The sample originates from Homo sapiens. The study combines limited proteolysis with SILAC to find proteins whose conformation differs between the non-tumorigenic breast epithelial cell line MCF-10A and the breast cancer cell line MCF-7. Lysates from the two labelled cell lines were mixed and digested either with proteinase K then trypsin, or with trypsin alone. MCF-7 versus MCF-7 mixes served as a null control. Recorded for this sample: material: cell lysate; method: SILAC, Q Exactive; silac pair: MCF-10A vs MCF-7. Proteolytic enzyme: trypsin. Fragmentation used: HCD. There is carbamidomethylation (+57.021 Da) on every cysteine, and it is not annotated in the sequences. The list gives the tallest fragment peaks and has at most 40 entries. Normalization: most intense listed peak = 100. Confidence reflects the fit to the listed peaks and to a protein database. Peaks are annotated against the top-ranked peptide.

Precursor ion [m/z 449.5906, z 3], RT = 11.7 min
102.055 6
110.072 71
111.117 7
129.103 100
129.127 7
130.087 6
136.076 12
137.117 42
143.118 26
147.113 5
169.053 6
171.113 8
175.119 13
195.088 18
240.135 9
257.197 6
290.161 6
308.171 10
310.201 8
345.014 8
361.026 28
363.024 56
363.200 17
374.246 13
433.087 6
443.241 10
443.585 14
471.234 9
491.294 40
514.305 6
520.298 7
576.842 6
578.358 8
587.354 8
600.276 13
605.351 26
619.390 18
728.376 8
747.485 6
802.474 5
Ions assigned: y1 +R 175.119, y3 +TS 363.200, y4 +K 491.294, y5 +K 619.390, y5 2+ 310.201, y6 +K 747.485, y6 2+ 374.246, y8 2+ +YE 520.298, y9 2+ +L 576.842, y10 2+ +G 605.351, b2 +HG 195.088, b3 +L 308.171, b4 +Y 471.234, b5 +E 600.276, b6 +K 728.376, b3-H2O 290.161, a4 443.241, prec-H2O 3+ 443.585, int GL-CO 143.118, int GL 171.113, int KK 257.197, E immonium 102.055, H immonium 110.072, Y immonium 136.076
ID: HGLYEKKKTSR
How sure: 0.99
Chemical formula: C59H99N19O17; Calculated monoisotopic mass: 1345.7466 Da; Error: +2.5 ppm; Matched intensity: 55%; From protein: Small ribosomal subunit protein eS24 (RPS24, P62847); Protein positions: 94-104; Residues the ladder does not order: T9-S10